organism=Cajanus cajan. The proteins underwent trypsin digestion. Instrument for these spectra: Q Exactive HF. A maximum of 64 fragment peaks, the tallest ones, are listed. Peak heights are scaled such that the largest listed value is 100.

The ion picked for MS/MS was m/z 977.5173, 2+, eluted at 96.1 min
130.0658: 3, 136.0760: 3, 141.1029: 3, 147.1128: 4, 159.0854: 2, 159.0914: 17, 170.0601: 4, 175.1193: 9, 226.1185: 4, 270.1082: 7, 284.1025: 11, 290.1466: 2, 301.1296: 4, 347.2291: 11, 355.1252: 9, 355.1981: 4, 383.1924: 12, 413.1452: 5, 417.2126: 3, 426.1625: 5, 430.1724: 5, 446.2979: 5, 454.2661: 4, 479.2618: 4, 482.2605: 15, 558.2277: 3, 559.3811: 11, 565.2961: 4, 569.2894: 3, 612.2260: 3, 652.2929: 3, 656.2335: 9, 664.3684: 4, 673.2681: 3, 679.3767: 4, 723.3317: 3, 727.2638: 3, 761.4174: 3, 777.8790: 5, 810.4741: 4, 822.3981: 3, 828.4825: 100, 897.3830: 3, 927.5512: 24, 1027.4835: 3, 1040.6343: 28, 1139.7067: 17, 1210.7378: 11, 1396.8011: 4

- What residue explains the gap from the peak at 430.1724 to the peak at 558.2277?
  The residue matching the gap of 128.0553 is glutamine (Q), residue mass 128.0586.

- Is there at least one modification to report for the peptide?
  Nope.

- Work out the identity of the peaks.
  147.1128 y1; 347.2291 y3; 446.2979 y4; 559.3811 y5; 828.4825 y8; 927.5512 y9; 1040.6343 y10; 1139.7067 y11; 1210.7378 y12; 1396.8011 y14; 301.1296 b2; 430.1724 b3; 558.2277 b4; 1027.4835 b9; 810.4741 y8-H2O; 284.1025 b2-NH3; 413.1452 b3-NH3; 656.2335 b5-NH3; 727.2638 b6-NH3; 270.1082 int. PGD; 383.1924 int. PGDI; 482.2605 int. PGDIV; 569.2894 int. PGDIVS; 159.0914 imm. W

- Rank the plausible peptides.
  WNEQDAAVLVPGDIVSIK [almost certain, 99%]

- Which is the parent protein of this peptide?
  Plasma membrane ATPase (KK1_027519, A0A151S7C9), residues 144 to 161.